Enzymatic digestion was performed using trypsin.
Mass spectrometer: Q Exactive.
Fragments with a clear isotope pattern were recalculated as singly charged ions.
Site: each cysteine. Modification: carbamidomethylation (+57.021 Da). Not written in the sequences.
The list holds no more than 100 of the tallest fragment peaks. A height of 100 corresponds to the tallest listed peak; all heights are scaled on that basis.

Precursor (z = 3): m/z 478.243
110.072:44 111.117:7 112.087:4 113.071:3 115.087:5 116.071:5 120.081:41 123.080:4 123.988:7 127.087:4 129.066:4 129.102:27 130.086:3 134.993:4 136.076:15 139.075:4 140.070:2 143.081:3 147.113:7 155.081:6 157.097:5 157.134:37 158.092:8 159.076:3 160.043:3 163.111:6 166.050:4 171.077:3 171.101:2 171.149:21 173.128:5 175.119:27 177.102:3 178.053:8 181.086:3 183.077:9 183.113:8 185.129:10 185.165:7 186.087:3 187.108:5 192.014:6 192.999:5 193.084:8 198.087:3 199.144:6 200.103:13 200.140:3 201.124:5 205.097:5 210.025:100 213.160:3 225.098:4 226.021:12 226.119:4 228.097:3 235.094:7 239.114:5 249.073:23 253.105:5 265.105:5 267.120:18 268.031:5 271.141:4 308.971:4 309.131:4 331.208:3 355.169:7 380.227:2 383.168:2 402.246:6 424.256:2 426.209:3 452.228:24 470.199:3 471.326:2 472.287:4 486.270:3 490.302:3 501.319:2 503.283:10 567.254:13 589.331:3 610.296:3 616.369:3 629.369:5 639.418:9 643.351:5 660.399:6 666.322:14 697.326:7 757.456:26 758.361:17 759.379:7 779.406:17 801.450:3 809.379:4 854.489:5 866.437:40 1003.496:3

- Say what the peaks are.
  y1 +R 175.119, y3 +YN 452.228, y4 +D 567.254, y5 +V 666.322, y6 +L 779.406, y7 +S 866.437, y8 +H 1003.496, b2 +LA 185.129, y1-NH3 158.092, a2 157.134, internal GSTH 383.168, imm(H) 110.072, imm(R-NH3) 112.087, imm(Y) 136.076

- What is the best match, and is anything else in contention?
  LAGSTHSLVDYNR
Conf.: 0.99

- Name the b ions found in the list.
  b2.

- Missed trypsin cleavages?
  No.

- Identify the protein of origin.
  Aspartyl/glutamyl-tRNA(Asn/Gln) amidotransferase subunit B (gatB, Q31S19), residues 151 to 163 (shared; other genes: 1).

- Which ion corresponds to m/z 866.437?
  Peak m/z 866.437 -> y7: the last 7 residues (SLVDYNR), charge 1+.